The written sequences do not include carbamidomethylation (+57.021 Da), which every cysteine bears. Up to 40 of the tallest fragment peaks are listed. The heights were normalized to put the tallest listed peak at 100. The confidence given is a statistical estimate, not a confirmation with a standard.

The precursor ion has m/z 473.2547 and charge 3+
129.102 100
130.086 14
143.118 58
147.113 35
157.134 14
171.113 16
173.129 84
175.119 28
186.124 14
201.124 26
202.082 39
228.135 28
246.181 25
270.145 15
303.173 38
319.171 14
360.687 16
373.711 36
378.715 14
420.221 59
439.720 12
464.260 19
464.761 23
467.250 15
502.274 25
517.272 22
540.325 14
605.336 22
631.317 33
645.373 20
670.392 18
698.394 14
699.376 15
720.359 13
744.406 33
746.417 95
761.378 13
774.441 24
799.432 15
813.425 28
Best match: VGRGVATGN[Deamidated]GKTSGR 0.80
Ion assignments:
a2 129.102
y1 175.119
int(GVA) 228.135
y6²⁺ 303.173
y3 319.171
y7²⁺ 360.687
y4 420.221
y9²⁺ 439.720
precursor-H2O³⁺ 467.250
b6 540.325
y6 605.336
b8 698.394
y7 720.359
b9 813.425

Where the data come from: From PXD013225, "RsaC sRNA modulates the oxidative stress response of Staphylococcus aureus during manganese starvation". Sampled organism(s): Staphylococcus aureus. Sample conditions: material: cytoplasmic proteins; method: label-free nanoLC-MS/MS. Enzyme: trypsin.